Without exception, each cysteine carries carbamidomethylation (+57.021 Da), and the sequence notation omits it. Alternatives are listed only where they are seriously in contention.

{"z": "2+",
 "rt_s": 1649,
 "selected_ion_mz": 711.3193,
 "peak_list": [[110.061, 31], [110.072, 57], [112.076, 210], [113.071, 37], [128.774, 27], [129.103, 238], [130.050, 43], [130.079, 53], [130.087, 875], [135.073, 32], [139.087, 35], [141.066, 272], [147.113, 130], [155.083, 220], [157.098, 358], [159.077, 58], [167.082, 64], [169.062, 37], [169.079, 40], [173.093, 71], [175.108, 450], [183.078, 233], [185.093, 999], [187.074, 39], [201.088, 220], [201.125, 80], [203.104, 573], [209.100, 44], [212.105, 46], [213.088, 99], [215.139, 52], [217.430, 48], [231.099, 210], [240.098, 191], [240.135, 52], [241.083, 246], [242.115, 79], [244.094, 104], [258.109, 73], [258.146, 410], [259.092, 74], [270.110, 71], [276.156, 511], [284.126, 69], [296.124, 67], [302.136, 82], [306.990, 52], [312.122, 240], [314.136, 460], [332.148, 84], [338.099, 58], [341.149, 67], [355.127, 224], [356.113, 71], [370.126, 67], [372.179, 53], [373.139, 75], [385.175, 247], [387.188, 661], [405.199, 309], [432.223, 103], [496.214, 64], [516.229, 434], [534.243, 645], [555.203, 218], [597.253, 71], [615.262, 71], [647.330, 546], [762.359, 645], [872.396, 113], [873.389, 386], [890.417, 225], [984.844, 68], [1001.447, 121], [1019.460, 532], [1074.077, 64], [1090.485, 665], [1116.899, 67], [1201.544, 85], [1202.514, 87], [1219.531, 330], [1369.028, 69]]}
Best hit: TTEAEQDIEEEK
Confidence in the match: 99%
Formula: C57H92N14O28
Calculated monoisotopic mass: 1420.6205 Da
Error: +2.5 ppm
Intensity explained: 78%
Bond coverage: 10 of 11
Observed mass: 1420.624 Da
Order not shown by the fragments: none
Peak annotations:
* 147.113 = y1
* 276.156 = y2
* 405.199 = y3
* 534.243 = y4
* 647.330 = y5
* 762.359 = y6
* 890.417 = y7
* 1019.460 = y8
* 1090.485 = y9
* 1219.531 = y10
* 203.104 = b2
* 332.148 = b3
* 129.103 = y1-H2O
* 130.087 = y1-NH3
* 258.146 = y2-H2O
* 387.188 = y3-H2O
* 516.229 = y4-H2O
* 872.396 = y7-H2O
* 873.389 = y7-NH3
* 1001.447 = y8-H2O
* 1201.544 = y10-H2O
* 1202.514 = y10-NH3
* 185.093 = b2-H2O
* 314.136 = b3-H2O
* 385.175 = b4-H2O
* 175.108 = a2
* 173.093 = internal EA-CO
* 183.078 = internal EA-H2O
* 201.088 = internal EA
* 213.088 = internal TE-H2O
* 231.099 = internal TE
* 240.098 = internal EQ-H2O
* 241.083 = internal EE-H2O
* 244.094 = internal QD
* 258.109 = internal EQ
* 259.092 = internal EE
* 284.126 = internal TEA-H2O
* 302.136 = internal TEA
* 355.127 = internal EQD-H2O
* 372.179 = internal IEE
* 373.139 = internal EQD

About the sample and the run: This sample is of Homo sapiens origin. Which fragmentation method? HCD.